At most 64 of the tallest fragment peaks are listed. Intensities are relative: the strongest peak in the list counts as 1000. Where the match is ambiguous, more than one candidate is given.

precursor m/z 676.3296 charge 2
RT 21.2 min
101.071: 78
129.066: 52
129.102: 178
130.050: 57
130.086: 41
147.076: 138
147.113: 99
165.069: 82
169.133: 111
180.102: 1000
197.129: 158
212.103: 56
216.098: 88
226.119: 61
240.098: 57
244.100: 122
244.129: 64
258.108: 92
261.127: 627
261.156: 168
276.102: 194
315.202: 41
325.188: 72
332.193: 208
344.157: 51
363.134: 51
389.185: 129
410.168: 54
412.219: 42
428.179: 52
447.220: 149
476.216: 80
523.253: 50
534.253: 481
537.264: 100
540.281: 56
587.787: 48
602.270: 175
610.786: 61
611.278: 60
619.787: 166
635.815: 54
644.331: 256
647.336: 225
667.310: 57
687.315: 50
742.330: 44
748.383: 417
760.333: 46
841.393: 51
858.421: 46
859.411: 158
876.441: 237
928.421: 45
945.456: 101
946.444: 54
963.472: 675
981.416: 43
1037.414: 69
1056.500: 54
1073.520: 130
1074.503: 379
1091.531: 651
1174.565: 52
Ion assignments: {"immonium Q": 101.071, "y1-H2O": 129.102, "y1-NH3": 130.086, "y1": 147.113, "b2-CH4SO": 197.129, "internal QS": 216.098, "y2-NH3": 244.129, "b2": 261.127, "y2": 261.156, "internal M[Oxidation]Q": 276.102, "b3-CH4SO": 325.188, "y3": 332.193, "internal QSQ": 344.157, "internal M[Oxidation]QS": 363.134, "b3": 389.185, "b4-CH4SO": 412.219, "y4": 447.220, "b4": 476.216, "y5": 534.253, "y10-H2O^2+": 537.264, "b5-CH4SO": 540.281, "y11-CH4SO^2+": 587.787, "y11-H2O^2+": 610.786, "y11-NH3^2+": 611.278, "y11^2+": 619.787, "precursor-CH4SO^2+": 644.331, "y6": 647.336, "b6-H2O": 687.315, "y7": 748.383, "y8-NH3": 859.411, "y8": 876.441, "y9-H2O": 945.456, "y9-NH3": 946.444, "y9": 963.472, "y10-H2O": 1073.520, "y10-NH3": 1074.503, "y10": 1091.531, "y11-CH4SO": 1174.565}
Likeliest peptide: IM[Oxidation]QSQTLSDANK (prob. 0.99)
Modified residues: oxidation on M2 | Matched intensity: 72% | Bond coverage: 11 of 11 | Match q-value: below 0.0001

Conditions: Sample organism: Arabidopsis thaliana. Sample details: genotype: DCS1 overexpression (YFP tag); treatment: immunoprecipitation bait DCS1 (YFP tag). The sample was digested using trypsin. Note that the data were acquired on Orbitrap Fusion with HCD fragmentation.